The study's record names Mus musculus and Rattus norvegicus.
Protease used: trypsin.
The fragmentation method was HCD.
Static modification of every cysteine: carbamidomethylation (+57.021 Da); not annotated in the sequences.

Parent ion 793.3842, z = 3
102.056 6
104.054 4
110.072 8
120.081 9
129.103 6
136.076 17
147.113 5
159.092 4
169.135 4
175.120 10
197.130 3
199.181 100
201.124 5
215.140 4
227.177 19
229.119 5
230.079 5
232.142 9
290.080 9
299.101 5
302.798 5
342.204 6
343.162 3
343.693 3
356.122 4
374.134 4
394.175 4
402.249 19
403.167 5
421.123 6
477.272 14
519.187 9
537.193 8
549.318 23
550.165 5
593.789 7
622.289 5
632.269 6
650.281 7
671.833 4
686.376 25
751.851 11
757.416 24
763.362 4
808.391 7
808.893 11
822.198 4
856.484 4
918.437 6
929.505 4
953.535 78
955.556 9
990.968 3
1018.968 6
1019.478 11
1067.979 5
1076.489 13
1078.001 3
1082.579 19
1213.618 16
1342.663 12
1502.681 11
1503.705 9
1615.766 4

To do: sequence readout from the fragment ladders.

With a charge of 3+, the precursor at m/z 793.3842 amounts to 2377.131 Da as a neutral molecule.

Series: y; read from: C-terminus; start: water plus a proton (19.018):
y1 175.120: +156.102 = R
y2 232.142: +57.022 = G
y4 402.249: +170.107 = possibly A + V, or G + L/I (order not shown)
y5 549.318: +147.069 = F
y6 686.376: +137.058 = H
y7 757.416: +71.040 = A
y8 856.484: +99.068 = V
y9 953.535: +97.051 = P
y10 1082.579: +129.044 = E
y11 1213.618: +131.039 = M
y12 1342.663: +129.045 = E
y13 1502.681: +160.018 = C(+57.02)
y14 1615.766: +113.085 = L/I
Difference between MH+ and the last y ion: 762.37 = a stretch that the mass alone does not identify

From the N-terminus, the b series, with one proton (1.007) as its origin:
b2 227.177: +226.170 = perhaps L/I + L/I
b3 342.204: +115.027 = D
b(n) 763.362: +421.158 = a stretch that the mass alone does not identify

That gives <gap 226.170>D<gap 421.158>LCEMEPVAHF<gap 170.107>GR; these steps do not settle the rest. L is written for L/I.

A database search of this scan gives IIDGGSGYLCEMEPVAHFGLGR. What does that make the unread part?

- II: calculated 226.168, observed 226.170
- GGSGY: calculated 421.160, observed 421.158
- GL: calculated 170.106, observed 170.107
The whole peptide comes to 2377.119 Da, against 2377.131 measured.

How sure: 99%
What each peak is:
m/z 175.12: y1
m/z 232.14: y2
m/z 402.25: y4
m/z 549.32: y5
m/z 686.38: y6
m/z 343.69: y6^2
m/z 757.42: y7
m/z 856.48: y8
m/z 953.54: y9
m/z 477.27: y9^2
m/z 1082.58: y10
m/z 1213.62: y11
m/z 1342.66: y12
m/z 671.83: y12^2
m/z 1502.68: y13
m/z 751.85: y13^2
m/z 1615.77: y14
m/z 808.39: y14^2
m/z 918.44: y16^2
m/z 1018.97: y19^2
m/z 1076.49: y20^2
m/z 227.18: b2
m/z 342.20: b3
m/z 763.36: b8
m/z 1067.98: y20-17^2
m/z 199.18: a2
m/z 169.14: int(PV-28)
m/z 197.13: int(PV)
m/z 201.12: int(ID-28)
m/z 229.12: int(ID)
m/z 230.08: int(DGG)
m/z 290.08: int(CE)
m/z 343.16: int(IDGG)
m/z 403.17: int(LCE)
m/z 421.12: int(CEM)
m/z 550.17: int(CEME)
m/z 102.06: Imm-E
m/z 104.05: Imm-M
m/z 110.07: Imm-H
m/z 120.08: Imm-F
m/z 136.08: Imm-Y
m/z 808.89: y14^2 iso1
m/z 1019.48: y19^2 iso1